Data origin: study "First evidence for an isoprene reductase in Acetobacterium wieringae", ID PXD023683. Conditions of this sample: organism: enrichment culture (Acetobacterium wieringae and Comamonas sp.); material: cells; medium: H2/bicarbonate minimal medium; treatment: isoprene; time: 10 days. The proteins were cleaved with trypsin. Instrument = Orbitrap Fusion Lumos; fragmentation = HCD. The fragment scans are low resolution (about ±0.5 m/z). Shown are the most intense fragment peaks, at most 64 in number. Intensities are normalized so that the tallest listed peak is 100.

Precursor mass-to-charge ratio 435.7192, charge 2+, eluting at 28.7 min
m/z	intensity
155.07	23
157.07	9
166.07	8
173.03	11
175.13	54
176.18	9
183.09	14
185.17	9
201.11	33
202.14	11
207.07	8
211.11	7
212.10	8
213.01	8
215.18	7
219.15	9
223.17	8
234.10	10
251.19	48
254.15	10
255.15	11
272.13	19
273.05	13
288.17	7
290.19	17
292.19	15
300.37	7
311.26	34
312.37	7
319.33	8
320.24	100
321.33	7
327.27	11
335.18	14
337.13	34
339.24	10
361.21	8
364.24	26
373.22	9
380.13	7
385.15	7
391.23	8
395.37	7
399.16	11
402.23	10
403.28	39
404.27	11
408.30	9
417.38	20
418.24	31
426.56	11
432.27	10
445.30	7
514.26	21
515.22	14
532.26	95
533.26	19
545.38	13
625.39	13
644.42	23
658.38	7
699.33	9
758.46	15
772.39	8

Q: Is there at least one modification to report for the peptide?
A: Yes, the peptide bears cyclisation to pyroglutamate on the N-terminus.

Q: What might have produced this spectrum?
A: [Gln->pyro-Glu]-QAGVEIDR [99%]

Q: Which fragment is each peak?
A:
155.07 → a2
166.07 → b2-NH3
175.13 → y1
183.09 → b2
212.10 → a3
223.17 → b3-NH3
272.13 → y2-H2O
290.19 → y2
339.24 → b4
380.13 → y7++
385.15 → y3-H2O
403.28 → y3
404.27 → y3 isotope
514.26 → y4-H2O
532.26 → y4
533.26 → y4 isotope

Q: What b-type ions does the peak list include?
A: b2 and b4.

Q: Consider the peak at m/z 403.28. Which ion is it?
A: m/z 403.28 is due to y3, that is, the last 3 residues (IDR), charge 1+.

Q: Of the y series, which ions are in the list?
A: y1, y2, y3, y4 and y7.

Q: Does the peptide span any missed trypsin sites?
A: It has none.